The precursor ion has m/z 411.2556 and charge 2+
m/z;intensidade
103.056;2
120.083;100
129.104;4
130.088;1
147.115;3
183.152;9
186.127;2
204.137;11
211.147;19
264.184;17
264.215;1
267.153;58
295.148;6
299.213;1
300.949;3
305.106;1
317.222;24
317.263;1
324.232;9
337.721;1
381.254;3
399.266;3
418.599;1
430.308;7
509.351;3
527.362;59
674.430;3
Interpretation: FFPLLGK
How sure: 99%
Competing matches: n/a
PTMs: none
Theoretical neutral mass: 820.4847 Da
Residues whose order the peaks leave open: none
Annotated peaks: 120.08 [immonium F], 129.10 [y1-H2O+], 130.09 [y1-NH3+], 147.12 [y1+], 183.15 [internal PL-CO], 186.13 [y2-H2O+], 204.14 [y2+], 211.15 [internal PL], 264.18 [y5++], 267.15 [a2+], 295.15 [b2+], 299.21 [y3-H2O+], 317.22 [y3+], 324.23 [internal PLL], 337.72 [y6++], 381.25 [internal PLLG], 430.31 [y4+], 527.36 [y5+], 674.43 [y6+]

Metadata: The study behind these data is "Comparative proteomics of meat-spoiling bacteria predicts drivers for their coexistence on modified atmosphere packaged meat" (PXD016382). Experimental condition: material: bacterial cells; medium: meat simulation medium; time: exponential growth phase. enzyme=trypsin. Recorded with HCD fragmentation (instrument: Q Exactive HF-X).